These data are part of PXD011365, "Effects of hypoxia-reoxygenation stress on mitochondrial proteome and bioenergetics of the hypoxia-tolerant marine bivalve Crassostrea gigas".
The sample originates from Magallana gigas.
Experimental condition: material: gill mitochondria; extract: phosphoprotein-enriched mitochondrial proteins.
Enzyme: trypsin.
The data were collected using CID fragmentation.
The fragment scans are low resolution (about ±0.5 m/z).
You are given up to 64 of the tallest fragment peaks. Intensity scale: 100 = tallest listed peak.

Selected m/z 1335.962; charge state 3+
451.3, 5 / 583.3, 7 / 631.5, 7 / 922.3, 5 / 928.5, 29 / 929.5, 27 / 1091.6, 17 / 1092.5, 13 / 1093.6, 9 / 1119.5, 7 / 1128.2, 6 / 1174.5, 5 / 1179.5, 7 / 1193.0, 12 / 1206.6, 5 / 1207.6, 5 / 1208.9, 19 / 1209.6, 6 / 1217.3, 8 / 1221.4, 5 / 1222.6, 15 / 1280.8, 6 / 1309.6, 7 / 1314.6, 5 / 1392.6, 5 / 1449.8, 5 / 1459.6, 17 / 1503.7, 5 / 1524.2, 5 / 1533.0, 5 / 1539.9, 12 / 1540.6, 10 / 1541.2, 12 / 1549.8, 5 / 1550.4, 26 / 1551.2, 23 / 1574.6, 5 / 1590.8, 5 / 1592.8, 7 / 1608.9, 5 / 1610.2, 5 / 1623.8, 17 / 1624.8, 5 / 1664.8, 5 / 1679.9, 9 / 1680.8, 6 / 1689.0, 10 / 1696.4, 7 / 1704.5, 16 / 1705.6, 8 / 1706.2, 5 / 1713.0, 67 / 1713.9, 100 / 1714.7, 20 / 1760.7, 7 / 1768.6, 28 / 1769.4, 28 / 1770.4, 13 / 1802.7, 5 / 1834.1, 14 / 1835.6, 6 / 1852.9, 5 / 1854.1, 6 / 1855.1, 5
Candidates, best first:
* LGGIIQPNDGNC(+71.04)HLSPDGMYTESSNQDYPSISQVAVK (very low)
Observed mass: 4004.864 Da
Labelled peaks: y6 (631.5), y9 +PSI (928.5), y10 +Y (1091.6), y11 +D (1206.6), y17 (1852.9), y22++ (1208.9), y28++ (1549.8), y31++ +PND (1713.0), y33+++ +IQ (1222.6), b14 (1503.7), b15 +S (1590.8), b17 +PD (1802.7), b21++ (1128.2), b22++ +E (1193.0), b28++ (1539.9), y10 13C (1092.5), y17 13C (1854.1)